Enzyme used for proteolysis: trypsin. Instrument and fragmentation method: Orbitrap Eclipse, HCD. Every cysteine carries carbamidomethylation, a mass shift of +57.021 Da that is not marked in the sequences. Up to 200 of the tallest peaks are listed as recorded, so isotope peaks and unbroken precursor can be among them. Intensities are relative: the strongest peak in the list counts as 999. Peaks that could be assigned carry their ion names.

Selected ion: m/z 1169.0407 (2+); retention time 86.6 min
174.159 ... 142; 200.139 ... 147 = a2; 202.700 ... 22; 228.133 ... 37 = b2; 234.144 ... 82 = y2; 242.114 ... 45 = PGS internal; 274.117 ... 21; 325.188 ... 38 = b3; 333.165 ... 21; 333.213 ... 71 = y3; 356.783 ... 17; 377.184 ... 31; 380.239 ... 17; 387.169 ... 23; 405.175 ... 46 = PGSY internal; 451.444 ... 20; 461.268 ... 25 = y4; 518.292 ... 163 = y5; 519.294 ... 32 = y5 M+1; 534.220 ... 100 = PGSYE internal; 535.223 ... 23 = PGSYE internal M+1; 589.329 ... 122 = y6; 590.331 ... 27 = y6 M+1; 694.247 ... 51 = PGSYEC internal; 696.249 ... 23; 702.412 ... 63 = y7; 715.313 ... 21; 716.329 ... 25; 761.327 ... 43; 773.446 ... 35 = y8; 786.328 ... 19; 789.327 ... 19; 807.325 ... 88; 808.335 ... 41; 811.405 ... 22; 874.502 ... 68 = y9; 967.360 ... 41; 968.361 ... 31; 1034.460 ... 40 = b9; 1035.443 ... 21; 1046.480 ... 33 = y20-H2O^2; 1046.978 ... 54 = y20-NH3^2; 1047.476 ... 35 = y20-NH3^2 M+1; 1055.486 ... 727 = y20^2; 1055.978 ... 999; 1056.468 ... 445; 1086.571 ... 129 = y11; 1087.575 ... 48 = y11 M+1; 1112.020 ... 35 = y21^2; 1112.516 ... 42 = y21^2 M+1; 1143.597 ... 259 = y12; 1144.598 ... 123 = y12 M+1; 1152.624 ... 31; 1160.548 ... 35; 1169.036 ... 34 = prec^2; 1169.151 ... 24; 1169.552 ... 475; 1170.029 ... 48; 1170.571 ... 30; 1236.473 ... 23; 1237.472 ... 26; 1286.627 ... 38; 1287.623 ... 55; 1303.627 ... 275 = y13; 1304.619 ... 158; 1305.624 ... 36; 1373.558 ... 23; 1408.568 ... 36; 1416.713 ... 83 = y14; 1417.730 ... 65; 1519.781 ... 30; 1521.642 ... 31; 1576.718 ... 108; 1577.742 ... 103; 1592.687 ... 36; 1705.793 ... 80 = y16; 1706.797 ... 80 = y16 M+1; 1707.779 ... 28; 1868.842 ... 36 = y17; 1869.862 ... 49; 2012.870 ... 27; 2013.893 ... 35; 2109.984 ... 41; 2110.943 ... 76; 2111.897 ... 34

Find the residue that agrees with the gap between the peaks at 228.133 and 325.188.
Delta = 97.055; match: proline (P) (residue mass 97.053).

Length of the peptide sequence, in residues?
22 amino acid residues.

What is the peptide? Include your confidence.
NLPGSYECICGPDTALAGQVSK
Conf.: 0.99

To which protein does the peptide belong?
Thrombomodulin (I79_018102, G3I3T4), residues 691 to 712; it is shared, with other genes numbering 1.

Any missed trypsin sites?
It has none.